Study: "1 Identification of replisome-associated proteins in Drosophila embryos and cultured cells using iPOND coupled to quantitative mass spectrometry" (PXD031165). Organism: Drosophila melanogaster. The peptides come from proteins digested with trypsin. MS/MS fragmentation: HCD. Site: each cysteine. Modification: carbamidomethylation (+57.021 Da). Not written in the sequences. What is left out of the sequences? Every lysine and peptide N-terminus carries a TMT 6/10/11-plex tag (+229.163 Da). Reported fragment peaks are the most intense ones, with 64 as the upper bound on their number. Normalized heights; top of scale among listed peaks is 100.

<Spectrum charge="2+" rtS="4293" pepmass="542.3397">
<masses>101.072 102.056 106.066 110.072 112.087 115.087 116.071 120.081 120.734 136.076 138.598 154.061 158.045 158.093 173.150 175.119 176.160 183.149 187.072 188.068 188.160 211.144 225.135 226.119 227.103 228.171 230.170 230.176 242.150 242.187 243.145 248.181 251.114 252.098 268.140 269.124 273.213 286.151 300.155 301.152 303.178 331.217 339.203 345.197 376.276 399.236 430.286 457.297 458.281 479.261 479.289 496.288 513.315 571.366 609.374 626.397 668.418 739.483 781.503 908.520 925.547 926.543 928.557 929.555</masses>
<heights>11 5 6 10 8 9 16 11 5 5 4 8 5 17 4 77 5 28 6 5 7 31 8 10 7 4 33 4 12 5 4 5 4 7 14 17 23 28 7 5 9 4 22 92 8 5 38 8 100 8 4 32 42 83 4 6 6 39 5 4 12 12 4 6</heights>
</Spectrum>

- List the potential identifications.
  {"DIIPLQR": 0.99}

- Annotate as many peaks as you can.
  175.119 (y1+), 303.178 (y2+), 513.315 (y4+), 626.397 (y5+), 739.483 (y6+), 345.197 (b1+), 458.281 (b2+), 571.366 (b3+), 668.418 (b4+), 781.503 (b5+), 158.093 (y1-NH3+), 286.151 (y2-NH3+), 399.236 (y3-NH3+), 496.288 (y4-NH3+), 609.374 (y5-NH3+), 430.286 (a2+), 183.149 (internal-IP-CO), 211.144 (internal-IP), 242.150 (internal-LQ), 339.203 (internal-PLQ), 101.072 (imm(Q)), 112.087 (imm(R-NH3)), 230.170 (whole tag)